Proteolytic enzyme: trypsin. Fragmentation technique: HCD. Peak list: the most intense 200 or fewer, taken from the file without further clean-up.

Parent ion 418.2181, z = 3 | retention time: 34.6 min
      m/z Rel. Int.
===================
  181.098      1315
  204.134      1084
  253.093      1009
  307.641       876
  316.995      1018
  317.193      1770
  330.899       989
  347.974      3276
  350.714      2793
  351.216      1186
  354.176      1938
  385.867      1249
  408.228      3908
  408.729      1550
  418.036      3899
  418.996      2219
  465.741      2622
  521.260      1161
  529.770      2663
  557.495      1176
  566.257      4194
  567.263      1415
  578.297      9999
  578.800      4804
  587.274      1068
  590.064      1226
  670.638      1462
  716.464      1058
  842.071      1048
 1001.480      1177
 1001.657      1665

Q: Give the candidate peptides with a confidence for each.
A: PPQDDRNIAAR [0.99]

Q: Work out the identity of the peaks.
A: 317.193 y3+ +AAR, 350.714 y6++ +RNI, 408.228 y7++ +D, 465.741 y8++ +D, 529.770 y9++ +Q, 578.297 y10++ +P, 385.867 y10+++, 521.260 y9-NH3++, 351.216 y6++ 13C, 408.729 y7++ 13C, 578.800 y10++ 13C